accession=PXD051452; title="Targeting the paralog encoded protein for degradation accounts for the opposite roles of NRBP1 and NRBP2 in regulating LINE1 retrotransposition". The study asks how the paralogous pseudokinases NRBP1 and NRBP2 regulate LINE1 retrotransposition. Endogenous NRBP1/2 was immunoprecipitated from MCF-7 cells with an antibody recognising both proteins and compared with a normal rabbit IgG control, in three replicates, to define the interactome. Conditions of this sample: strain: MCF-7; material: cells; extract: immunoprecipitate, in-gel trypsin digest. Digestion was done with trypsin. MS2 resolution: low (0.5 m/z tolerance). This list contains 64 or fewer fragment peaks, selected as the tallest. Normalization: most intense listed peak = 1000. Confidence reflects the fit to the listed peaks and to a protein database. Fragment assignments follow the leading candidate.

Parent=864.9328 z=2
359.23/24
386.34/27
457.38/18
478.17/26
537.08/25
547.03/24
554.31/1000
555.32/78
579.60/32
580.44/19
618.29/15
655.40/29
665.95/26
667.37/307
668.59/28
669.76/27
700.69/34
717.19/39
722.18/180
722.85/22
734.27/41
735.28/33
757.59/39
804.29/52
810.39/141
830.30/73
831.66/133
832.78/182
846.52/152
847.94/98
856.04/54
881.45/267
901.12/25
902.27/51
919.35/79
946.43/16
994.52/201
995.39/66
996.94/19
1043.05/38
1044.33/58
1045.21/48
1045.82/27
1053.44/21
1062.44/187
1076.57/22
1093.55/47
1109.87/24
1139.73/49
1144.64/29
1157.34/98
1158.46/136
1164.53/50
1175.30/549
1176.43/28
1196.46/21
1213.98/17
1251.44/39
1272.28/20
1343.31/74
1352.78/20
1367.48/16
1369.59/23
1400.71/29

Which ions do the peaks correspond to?
554.31 is y6; 667.37 is y7 +I; 810.39 is y8 +E[Methyl]; 881.45 is y9 +A; 994.52 is y10 +L; 1093.55 is y11 +V; 1164.53 is y12 +A; 1352.78 is y14 +TS; 478.17 is b4; 735.28 is b7 +SAV; 919.35 is b9 +LA; 1062.44 is b10 +E[Methyl]; 1400.71 is b14; 1076.57 is y11-NH3; 547.03 is b5-H2O; 717.19 is b7-H2O; 830.30 is b8-H2O; 902.27 is b9-NH3; 1044.33 is b10-H2O; 1158.46 is b11-NH3; 856.04 is parent-H2O++; 555.32 is y6 M+1; 995.39 is y10 M+1; 1045.21 is b10-H2O M+1

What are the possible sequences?
- NM[Oxidation]DTSAVLAE[Methyl]IPAGPGR (90%)